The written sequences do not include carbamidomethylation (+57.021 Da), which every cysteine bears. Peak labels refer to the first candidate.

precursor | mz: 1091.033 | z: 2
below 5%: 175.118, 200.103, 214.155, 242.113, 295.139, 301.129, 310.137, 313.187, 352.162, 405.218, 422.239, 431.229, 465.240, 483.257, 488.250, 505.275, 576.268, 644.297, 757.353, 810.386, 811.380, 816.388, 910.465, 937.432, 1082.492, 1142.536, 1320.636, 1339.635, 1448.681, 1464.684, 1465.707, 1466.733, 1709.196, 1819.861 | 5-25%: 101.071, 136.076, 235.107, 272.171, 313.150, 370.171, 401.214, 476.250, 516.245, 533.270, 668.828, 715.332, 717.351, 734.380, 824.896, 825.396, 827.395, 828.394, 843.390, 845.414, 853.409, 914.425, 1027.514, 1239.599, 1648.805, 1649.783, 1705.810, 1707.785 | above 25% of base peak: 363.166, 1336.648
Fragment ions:
- imm Q, 101.071
- imm Y, 136.076
- y1, 175.118
- int. AQ, 200.103
- b2, 235.107
- int. GPS, 242.113
- y2, 272.171
- int. PSQ-H2O, 295.139
- int. PPD, 310.137
- int. PSQ, 313.150
- int. AQL, 313.187
- b3, 363.166
- int. GPSQ, 370.171
- y3, 401.214
- b4, 476.250
- a5, 505.275
- y4, 516.245
- b5, 533.270
- y5, 644.297
- y12²⁺, 668.828
- y6, 715.332
- b7, 717.351
- y15-NH3²⁺, 816.388
- y15²⁺, 824.896
- y15²⁺ iso1, 825.396
- b8-H2O, 827.395
- b8-NH3, 828.394
- y7, 843.390
- b8, 845.414
- y16²⁺, 853.409
- y8, 914.425
- y9, 1027.514
- y10, 1142.536
- y11, 1239.599
- y12, 1336.648
- b14, 1466.733
- y15, 1648.805
- y16, 1705.810
Potential peptides:
1. YAQLGPSQPPDLAQAQDEPR - 99%
Modifications: none | Molecular formula: C94H145N27O33 | Explained intensity: 84% | Bonds covered: 17 of 19 | Organism: Homo sapiens | Precursor neutral mass: 2180.051 Da

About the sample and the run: The sample under study is from Homo sapiens. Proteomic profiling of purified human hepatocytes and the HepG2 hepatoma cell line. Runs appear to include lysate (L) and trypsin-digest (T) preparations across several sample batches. Ions fragmented via HCD.